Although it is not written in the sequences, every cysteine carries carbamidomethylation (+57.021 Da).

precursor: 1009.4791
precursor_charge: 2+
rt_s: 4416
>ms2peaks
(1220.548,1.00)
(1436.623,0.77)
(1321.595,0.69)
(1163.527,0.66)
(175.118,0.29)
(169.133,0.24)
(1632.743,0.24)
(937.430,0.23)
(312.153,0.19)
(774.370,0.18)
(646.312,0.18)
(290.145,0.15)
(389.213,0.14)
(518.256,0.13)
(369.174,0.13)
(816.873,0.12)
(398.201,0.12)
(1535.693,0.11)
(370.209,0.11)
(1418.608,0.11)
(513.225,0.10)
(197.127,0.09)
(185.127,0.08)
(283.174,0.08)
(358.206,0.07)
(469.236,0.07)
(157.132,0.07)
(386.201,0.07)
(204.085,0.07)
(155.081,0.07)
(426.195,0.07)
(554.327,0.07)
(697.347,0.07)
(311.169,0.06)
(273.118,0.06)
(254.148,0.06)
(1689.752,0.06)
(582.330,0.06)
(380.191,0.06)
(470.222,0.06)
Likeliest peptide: LASGGPVDTGPEYQQEVDR [99%]
Elemental formula: C85H132N24O33; Mass error: +2.4 ppm; Intensity explained: 89%; Bond coverage: 15 of 18; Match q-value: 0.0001; Source protein: ATP synthase peripheral stalk subunit F6, mitochondrial (Atp5pf, P21571); Protein positions: 55-73; Residues the ladder does not order: L1-A2, S3-G4, P11-E12
Peak assignments:
y10	1220.548
y12	1436.623
y11	1321.595
y9	1163.527
y1	175.118
internal-PV-CO	169.133
y14	1632.743
y7	937.430
internal-PVD	312.153
y6	774.370
y5	646.312
y2	290.145
y3	389.213
y4	518.256
internal-GPVD	369.174
y14(2+)	816.873
y13	1535.693
y12-H2O	1418.608
internal-PV	197.127
b2	185.127
a5	358.206
a2	157.132
b5	386.201
internal-GP	155.081
b8	697.347
b4-H2O	311.169
y2-NH3	273.118
b3-H2O	254.148
y15	1689.752
internal-PVDTG	470.222

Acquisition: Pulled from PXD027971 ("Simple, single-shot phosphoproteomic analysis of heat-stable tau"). The study covers Macaca mulatta and Rattus norvegicus. Proteolysis: trypsin. The measurements were made on Q Exactive.